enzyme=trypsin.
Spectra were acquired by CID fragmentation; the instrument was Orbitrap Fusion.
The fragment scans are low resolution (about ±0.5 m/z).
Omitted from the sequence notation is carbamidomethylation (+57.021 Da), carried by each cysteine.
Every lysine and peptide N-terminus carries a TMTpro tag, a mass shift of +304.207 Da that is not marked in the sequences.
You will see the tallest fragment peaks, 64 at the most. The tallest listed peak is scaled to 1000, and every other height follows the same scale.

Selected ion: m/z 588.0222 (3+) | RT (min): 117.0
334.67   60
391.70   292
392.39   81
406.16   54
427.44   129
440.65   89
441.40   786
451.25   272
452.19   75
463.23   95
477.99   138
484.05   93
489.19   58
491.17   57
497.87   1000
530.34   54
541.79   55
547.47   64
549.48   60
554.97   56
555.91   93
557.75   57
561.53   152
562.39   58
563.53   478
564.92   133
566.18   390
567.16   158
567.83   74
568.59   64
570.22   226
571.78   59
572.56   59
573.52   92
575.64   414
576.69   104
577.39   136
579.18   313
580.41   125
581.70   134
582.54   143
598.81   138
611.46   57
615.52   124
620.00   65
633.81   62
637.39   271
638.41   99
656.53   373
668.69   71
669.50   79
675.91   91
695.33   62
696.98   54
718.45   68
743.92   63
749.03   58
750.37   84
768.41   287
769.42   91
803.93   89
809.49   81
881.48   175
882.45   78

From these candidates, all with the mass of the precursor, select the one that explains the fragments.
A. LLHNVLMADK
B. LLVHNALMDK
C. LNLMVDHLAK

LLHNVLMADK, labeled A.

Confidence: very strong, 99%
Fragment assignments: [(334.67, "b3++"), (391.70, "b4++"), (441.40, "y5++ or b5++"), (451.25, "y1+"), (452.19, "y1+ 13C"), (497.87, "b6++"), (563.53, "b7++"), (566.18, "y2+"), (567.16, "y2+ 13C"), (598.81, "b8++"), (637.39, "y3+"), (638.41, "y3+ 13C"), (656.53, "b9++"), (750.37, "y4-H2O+"), (768.41, "y4+"), (769.42, "y4+ 13C"), (881.48, "y5+ or b5+")]